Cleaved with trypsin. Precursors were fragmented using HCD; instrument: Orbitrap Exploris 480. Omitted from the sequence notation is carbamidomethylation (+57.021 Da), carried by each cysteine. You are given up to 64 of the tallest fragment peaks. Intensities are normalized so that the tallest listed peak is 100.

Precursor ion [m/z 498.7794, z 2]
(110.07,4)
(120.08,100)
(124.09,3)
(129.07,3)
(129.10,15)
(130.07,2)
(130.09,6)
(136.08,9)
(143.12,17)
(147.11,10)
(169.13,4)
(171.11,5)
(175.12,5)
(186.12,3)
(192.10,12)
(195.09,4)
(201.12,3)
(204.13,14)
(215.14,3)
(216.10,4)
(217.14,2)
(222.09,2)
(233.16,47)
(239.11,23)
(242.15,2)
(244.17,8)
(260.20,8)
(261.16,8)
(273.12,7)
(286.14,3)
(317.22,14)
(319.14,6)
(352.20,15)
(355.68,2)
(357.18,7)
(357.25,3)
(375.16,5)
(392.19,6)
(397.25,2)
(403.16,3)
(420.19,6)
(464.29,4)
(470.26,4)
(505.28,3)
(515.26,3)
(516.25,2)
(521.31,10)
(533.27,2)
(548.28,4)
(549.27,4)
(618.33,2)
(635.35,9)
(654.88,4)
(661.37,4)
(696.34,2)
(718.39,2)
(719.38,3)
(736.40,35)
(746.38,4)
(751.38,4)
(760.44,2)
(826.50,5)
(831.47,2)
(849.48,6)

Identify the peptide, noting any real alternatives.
{"FLTNGFLGK": "99%"}

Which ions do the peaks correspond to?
{"Imm-F": 120.08, "y1-H2O": 129.10, "y1-NH3": 130.09, "internal LG-CO": 143.12, "y1": 147.11, "internal LG": 171.11, "y2-H2O": 186.12, "y2": 204.13, "internal LT": 215.14, "internal TN": 216.10, "a2": 233.16, "b2": 261.16, "internal TNG": 273.12, "y3": 317.22, "internal NGF": 319.14, "internal TNGF": 420.19, "y4": 464.29, "a5": 505.28, "b5-H2O": 515.26, "b5-NH3": 516.25, "y5": 521.31, "b5": 533.27, "y6-NH3": 618.33, "y6": 635.35, "y7-H2O": 718.39, "y7-NH3": 719.38, "y7": 736.40, "y8-H2O": 831.47, "y8": 849.48}

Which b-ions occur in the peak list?
b2 and b5.

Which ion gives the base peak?
The signal at m/z 120.08 corresponds to Imm-F, namely the immonium ion of phenylalanine.

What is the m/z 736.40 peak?
You are looking at y7 at m/z 736.40, which corresponds to the last 7 residues (TNGFLGK), charge 1+.

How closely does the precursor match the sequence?
Against the calculated m/z of 498.7793, the error is +0.2 ppm.